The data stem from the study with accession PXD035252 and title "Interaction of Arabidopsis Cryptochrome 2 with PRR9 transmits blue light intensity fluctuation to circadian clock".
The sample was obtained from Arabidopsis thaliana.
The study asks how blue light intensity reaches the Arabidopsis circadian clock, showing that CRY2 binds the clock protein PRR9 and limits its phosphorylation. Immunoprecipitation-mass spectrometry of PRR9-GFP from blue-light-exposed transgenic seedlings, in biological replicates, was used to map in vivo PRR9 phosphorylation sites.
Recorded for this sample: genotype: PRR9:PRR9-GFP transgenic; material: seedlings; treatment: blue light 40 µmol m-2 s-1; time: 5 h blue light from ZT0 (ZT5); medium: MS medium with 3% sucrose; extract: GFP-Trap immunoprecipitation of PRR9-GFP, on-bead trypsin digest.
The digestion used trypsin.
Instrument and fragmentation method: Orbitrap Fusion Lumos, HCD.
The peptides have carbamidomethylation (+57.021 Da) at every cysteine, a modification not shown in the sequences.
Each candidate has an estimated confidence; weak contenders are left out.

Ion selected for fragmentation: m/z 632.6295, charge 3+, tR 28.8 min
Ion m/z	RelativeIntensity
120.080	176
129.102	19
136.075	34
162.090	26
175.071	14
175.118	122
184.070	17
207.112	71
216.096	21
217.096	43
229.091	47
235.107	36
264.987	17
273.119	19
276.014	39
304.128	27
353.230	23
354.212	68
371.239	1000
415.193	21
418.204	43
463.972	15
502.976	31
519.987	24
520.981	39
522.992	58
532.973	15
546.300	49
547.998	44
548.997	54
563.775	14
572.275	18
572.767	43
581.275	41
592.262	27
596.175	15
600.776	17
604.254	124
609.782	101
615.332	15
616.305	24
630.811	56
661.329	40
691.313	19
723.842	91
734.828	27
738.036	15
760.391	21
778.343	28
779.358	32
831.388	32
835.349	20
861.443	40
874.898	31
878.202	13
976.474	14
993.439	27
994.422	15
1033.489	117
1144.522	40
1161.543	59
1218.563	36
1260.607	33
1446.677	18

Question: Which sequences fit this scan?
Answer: FSSQGEVQGDTVDKQDR - 0.99

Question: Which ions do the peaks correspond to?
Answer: 120.080 = F immonium; 175.118 = y1; 207.112 = a2; 217.096 = b2-H2O; 235.107 = b2; 273.119 = y2-NH3; 304.128 = b3-H2O; 418.204 = y3; 546.300 = y4; 572.275 = y10-H2O++; 572.767 = y10-NH3++; 581.275 = y10++; 630.811 = y11++; 661.329 = y5; 723.842 = y13++; 760.391 = y6; 779.358 = y14-NH3++; 831.388 = y15++; 861.443 = y7; 874.898 = y16++; 976.474 = y8; 1033.489 = y9; 1144.522 = y10-NH3; 1161.543 = y10; 1260.607 = y11; 1446.677 = y13